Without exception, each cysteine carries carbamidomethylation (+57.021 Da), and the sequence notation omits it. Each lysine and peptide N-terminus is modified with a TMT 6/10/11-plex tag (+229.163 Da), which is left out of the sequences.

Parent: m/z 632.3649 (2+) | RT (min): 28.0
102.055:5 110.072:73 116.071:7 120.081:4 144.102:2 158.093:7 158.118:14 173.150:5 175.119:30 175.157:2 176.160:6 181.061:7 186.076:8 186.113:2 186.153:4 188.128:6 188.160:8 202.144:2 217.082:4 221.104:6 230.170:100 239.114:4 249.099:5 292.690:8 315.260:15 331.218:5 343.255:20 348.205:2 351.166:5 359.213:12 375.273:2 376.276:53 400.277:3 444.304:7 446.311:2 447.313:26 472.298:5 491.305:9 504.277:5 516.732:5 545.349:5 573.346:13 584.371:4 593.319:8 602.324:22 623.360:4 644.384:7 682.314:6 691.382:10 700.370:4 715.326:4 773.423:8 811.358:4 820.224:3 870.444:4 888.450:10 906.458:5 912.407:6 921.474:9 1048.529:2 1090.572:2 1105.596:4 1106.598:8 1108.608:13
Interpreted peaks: 376.276 = y1 +K, 491.305 = y2 +D, 691.382 = y4 +AE, 921.474 = y6 +TE, 343.255 = b1 +L, 444.304 = b2 +T, 573.346 = b3 +E, 644.384 = b4 +A, 773.423 = b5 +E, 888.450 = b6 +D, 870.444 = b6-H2O, 315.260 = a1, 545.349 = a3, 623.360 = p-H2O++, 102.055 = imm E, 230.170 = whole tag
Assignment: LTEAEDK
Probability: 99%
Modified residues: only the fixed ones; Error: +2.3 ppm; Intensity explained: 42%; Cleavages seen: 6 of 6; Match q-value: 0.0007; Source protein: Rab GTPase-binding effector protein 1 (Rabep1, O35551); Position in protein: 202-208; Species: Mus musculus; Order not shown by the fragments: none

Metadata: The sample originates from Mus musculus. Conditions of this sample: strain: C57BL/6 background; material: tibialis anterior muscle; health: mixed: healthy and Duchenne muscular dystrophy models; time: 80 weeks of age; multiplexed genotypes: wild type, mdx, mdx52 (3 mice each); fraction: IEF fraction 31. The protease used was trypsin. Measured on Q Exactive (HCD).